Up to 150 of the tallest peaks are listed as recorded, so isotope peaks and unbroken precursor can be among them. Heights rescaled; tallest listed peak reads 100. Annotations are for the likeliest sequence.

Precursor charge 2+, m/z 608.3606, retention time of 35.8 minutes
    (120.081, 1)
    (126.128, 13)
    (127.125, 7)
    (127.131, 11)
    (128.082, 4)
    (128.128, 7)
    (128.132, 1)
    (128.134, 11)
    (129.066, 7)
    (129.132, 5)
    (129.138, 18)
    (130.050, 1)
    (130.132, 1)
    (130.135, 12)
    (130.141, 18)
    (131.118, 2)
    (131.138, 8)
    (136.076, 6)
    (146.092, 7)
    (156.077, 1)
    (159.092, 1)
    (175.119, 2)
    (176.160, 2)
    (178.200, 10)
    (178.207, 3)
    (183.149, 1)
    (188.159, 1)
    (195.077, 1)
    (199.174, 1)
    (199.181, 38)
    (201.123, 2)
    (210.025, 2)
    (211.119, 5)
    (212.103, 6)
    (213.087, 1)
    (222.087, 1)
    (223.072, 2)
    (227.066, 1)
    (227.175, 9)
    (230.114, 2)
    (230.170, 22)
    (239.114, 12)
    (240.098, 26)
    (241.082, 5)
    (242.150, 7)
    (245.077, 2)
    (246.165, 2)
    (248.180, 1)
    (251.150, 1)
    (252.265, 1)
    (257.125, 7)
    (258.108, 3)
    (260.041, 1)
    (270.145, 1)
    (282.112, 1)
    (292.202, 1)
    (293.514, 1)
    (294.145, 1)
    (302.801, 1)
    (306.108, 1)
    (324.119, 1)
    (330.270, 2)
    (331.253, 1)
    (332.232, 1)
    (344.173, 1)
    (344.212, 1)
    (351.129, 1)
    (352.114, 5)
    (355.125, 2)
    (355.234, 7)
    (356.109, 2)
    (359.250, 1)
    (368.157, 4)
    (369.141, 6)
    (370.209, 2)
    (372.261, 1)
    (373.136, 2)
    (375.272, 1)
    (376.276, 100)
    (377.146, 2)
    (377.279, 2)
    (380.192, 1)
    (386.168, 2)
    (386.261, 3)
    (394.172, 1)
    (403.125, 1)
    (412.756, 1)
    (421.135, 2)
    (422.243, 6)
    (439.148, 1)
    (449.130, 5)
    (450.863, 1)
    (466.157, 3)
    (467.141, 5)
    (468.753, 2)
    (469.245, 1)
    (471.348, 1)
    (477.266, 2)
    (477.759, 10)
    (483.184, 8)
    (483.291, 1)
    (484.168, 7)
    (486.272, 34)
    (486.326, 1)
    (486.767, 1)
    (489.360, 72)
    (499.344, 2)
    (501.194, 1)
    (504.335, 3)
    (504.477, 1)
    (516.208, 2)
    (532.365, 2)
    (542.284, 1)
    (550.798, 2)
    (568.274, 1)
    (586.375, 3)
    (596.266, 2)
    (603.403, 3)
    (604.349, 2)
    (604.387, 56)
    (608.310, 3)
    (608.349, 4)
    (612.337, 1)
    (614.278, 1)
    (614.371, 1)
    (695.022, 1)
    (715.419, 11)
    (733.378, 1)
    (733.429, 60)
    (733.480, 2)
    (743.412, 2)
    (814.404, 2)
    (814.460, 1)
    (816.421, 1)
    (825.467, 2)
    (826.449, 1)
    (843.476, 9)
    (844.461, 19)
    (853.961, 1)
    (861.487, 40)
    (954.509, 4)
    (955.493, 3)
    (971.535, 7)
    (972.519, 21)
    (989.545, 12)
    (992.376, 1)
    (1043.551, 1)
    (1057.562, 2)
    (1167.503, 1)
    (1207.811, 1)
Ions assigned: 376.276 -> y1 +K[TMT6plex]; 489.360 -> y2 +I; 604.387 -> y3 +D; 733.429 -> y4 +E; 861.487 -> y5 +Q; 989.545 -> y6 +Q; 227.175 -> b2 +LI; 355.234 -> b3 +Q; 483.291 -> b4 +Q; 612.337 -> b5 +E; 359.250 -> y1-NH3; 471.348 -> y2-H2O; 586.375 -> y3-H2O; 715.419 -> y4-H2O; 843.476 -> y5-H2O; 844.461 -> y5-NH3; 422.243 -> y5-H2O 2+; 971.535 -> y6-H2O; 972.519 -> y6-NH3; 486.272 -> y6-H2O 2+; 486.767 -> y6-NH3 2+; 199.181 -> a2; 227.066 -> internal ED-H2O; 230.114 -> internal QE-CO; 240.098 -> internal QE-H2O; 242.150 -> internal IQ; 245.077 -> internal ED; 257.125 -> internal QQ; 258.108 -> internal QE; 355.125 -> internal QED-H2O; 368.157 -> internal QQE-H2O; 370.209 -> internal IQQ; 373.136 -> internal QED; 386.168 -> internal QQE; 501.194 -> internal QQED; 230.170 -> cleaved tag; 126.128 -> tag reporter; 127.125 -> tag reporter; 127.131 -> tag reporter; 128.128 -> tag reporter; 128.132 -> tag reporter; 128.134 -> tag reporter; 129.132 -> tag reporter; 129.138 -> tag reporter; 130.132 -> tag reporter; 130.135 -> tag reporter; 130.141 -> tag reporter; 131.138 -> tag reporter; 377.279 -> y1 iso1
Candidate peptides:
#1 LIQQEDIK[TMT6plex] - 99%
Calculated monoisotopic mass: 1214.7073 Da | Error: -0.6 ppm | Bond coverage: 6 of 7 | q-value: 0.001 | Species: Mus musculus

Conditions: Source species: Mus musculus. Recorded for this sample: run type: fraction series; material: liver; genotype: Hlcs floxed; time: 24 h fasted; tmt mix: eGFP-injected control and iCre-injected Hlcs liver knockout; fraction: 21. The proteins underwent trypsin digestion. The mass spectrometer used was Orbitrap Fusion Lumos, with HCD as the fragmentation method.